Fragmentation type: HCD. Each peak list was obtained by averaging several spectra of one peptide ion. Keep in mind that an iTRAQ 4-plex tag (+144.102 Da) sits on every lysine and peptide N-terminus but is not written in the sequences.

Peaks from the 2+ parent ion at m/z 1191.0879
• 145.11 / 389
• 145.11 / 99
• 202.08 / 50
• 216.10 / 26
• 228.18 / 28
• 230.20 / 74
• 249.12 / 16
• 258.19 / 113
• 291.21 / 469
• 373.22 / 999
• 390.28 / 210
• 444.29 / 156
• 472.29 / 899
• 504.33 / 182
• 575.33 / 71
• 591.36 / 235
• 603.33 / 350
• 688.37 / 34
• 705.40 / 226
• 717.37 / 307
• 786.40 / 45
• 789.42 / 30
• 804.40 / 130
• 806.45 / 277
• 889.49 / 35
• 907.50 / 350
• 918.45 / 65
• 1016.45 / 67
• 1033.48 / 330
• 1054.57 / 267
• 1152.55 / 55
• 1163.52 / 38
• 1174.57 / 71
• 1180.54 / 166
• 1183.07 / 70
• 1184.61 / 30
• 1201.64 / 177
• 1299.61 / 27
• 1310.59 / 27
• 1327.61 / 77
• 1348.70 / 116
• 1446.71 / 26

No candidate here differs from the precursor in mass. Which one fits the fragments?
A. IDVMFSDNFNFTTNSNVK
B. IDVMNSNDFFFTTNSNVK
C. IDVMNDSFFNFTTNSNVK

IDVMNSNDFFFTTNSNVK, labeled B.

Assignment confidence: 0.99
Peak annotations: tag ion (145.11), internal NS (202.08), internal TN (216.10), a1 (230.20), internal FT (249.12), b1 (258.19), y1 (291.21), b2 (373.22), y2 (390.28), a3 (444.29), b3 (472.29), y3 (504.33), a4 (575.33), y4 (591.36), b4 (603.33), y5-17 (688.37), y5 (705.40), b5 (717.37), b6-18 (786.40), y6-17 (789.42), b6 (804.40), y6 (806.45), y7-18 (889.49), y7 (907.50), b7 (918.45), b8-17 (1016.45), b8 (1033.48), y8 (1054.57), a9 (1152.55), b9-17 (1163.52), b9 (1180.54), y9-17 (1184.61), y9 (1201.64), a10 (1299.61), b10-17 (1310.59), b10 (1327.61), y10 (1348.70), y11-17 (1446.71)